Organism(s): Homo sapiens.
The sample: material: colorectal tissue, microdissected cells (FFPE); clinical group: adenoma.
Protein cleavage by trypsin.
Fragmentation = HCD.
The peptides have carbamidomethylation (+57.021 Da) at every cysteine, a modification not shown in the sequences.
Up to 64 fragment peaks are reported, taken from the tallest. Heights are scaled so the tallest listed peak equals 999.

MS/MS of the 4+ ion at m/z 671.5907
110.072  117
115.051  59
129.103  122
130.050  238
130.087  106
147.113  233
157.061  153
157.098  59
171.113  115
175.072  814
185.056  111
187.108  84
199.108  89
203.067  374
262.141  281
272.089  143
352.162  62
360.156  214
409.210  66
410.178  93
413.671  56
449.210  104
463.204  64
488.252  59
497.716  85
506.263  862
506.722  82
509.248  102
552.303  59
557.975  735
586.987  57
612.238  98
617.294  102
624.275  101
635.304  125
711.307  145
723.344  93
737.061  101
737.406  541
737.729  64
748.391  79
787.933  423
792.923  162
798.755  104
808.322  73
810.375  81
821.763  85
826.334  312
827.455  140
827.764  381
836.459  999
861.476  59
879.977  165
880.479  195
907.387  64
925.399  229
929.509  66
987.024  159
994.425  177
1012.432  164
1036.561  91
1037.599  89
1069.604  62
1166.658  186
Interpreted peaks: {"y1 +K": 147.113, "y2 +D": 262.141, "y3 +F": 409.210, "y4 +P": 506.263, "y5 +E": 635.304, "y6 +L": 748.391, "y7 +L": 861.476, "y12(2+)": 737.406, "y13(2+) +T": 787.933, "y14(2+) +P": 836.459, "y14(3+)": 557.975, "y15(2+) +S": 879.977, "y15(3+)": 586.987, "y16(2+) +V": 929.509, "y17(2+) +D": 987.024, "y18(2+) +V": 1036.561, "y19(3+) +H": 737.061, "y21(3+) +GQ": 798.755, "y22(3+) +S": 827.764, "b2 +DS": 203.067, "b6": 612.238, "b7 +V": 711.307, "b8 +D": 826.334, "b8(2+)": 413.671, "b9 +V": 925.399, "b9(2+)": 463.204, "b10 +S": 1012.432, "b10(2+)": 506.722, "y1-18": 129.103, "y1-17": 130.087, "y4-18": 488.252, "y5-18": 617.294, "y14-18(2+)": 827.455, "b2-18": 185.056, "b3-18": 272.089, "b8-18": 808.322, "b9-18": 907.387, "b10-18": 994.425, "b10-18(2+)": 497.716, "a2": 175.072, "internal PT-28": 171.113, "internal VS": 187.108, "internal PT": 199.108, "internal HVD": 352.162, "internal PFD": 360.156, "internal SGQH": 410.178, "H immonium": 110.072, "y15(2+)+i": 880.479}
Best match: DSSGQHVDVSPTSQRLQLLEPFDK (99%)
Calculated mass: 2682.3249 Da; Precursor error: +3.3 ppm; Share of listed intensity explained: 86%; Protein's organism: Homo sapiens; Measured neutral mass: 2682.334 Da; Order not shown by the fragments: D1-S2, G4-Q5, S13-Q17